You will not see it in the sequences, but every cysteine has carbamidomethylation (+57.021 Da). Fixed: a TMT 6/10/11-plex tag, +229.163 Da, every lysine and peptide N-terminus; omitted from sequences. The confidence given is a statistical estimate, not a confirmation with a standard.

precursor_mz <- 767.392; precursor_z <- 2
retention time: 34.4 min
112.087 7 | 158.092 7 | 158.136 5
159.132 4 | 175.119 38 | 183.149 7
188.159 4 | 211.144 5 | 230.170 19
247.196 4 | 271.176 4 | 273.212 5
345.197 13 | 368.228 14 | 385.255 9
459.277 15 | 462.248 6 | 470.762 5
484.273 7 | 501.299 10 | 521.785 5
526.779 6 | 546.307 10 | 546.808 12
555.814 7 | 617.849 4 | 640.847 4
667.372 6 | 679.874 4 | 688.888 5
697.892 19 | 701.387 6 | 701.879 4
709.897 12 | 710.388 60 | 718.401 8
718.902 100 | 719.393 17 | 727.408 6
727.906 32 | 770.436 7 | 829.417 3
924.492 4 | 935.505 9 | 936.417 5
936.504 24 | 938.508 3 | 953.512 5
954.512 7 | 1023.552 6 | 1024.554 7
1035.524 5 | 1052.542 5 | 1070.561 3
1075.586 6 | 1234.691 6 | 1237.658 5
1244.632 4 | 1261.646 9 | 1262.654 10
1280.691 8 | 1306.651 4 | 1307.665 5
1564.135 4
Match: DRPS[Phospho]QQQPLR (confidence 99%)
Mods: phosphorylation on S4
Elemental formula: C58[13C]4H106N20[15N]O22P
Theoretical neutral mass: 1532.7663 Da
Bond coverage: 4 of 9
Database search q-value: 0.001
From protein: Casein kinase I isoform gamma-1 (CSNK1G1, Q9HCP0)
Neutral mass: 1532.769 Da
Peak identities:
112.09	Imm-R-NH3
158.09	y1-NH3
175.12	y1
230.17	cleaved tag
271.18	y2-NH3
345.20	b1
368.23	y3-NH3
385.26	y3
462.25	b6-H3PO4²⁺
484.27	b2-NH3
501.30	b2
546.31	y9-H3PO4²⁺
546.81	y9-H3PO4²⁺ M+1
667.37	b4-H3PO4
718.40	precursor-H3PO4²⁺
935.51	y8-H3PO4

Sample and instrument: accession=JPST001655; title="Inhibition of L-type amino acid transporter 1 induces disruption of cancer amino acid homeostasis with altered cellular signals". Sampled organism(s): Homo sapiens. The peptides come from proteins digested with trypsin. Data acquired on Q Exactive.